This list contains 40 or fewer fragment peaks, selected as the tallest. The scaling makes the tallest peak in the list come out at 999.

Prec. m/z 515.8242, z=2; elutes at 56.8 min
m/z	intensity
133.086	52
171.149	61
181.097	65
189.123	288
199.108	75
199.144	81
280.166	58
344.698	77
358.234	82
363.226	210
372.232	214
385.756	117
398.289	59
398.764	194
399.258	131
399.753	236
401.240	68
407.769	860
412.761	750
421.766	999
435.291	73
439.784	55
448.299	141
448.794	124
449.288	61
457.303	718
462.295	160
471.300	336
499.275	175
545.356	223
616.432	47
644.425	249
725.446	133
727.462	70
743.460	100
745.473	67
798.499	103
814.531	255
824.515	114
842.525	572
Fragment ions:
421.766: b7^2
412.761: b7-H2O^2
842.525: b7
471.300: b8^2
189.123: y2
814.531: a7
545.356: b4
372.232: b6^2
363.226: b6-H2O^2
462.295: b8-H2O^2
725.446: b6-H2O
824.515: b7-H2O
743.460: b6
199.144: int(VV)
199.108: int(PT)
181.097: int(PT-H2O)
171.149: int(VV-CO)
398.289: b3
Candidate: RIKFPTVVA, 99%
Modified residues: none; Theoretical neutral mass: 1029.6335 Da; Precursor mass error: +0.3 ppm; Explained intensity: 56%; Protein's organism: Homo sapiens; Neutral mass: 1029.634 Da

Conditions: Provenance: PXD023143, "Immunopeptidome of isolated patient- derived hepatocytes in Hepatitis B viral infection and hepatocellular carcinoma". The sample is from Homo sapiens. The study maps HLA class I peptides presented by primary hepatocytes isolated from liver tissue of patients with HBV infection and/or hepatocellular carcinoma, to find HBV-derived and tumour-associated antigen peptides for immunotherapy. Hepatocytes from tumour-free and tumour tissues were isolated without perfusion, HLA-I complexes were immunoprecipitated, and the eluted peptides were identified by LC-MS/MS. Sample conditions: extract: HLA-I bound peptides (immunoprecipitation). Was there a digestion step? No, the peptides were measured without protease treatment. Acquisition details: instrument Orbitrap Fusion Lumos, fragmentation HCD.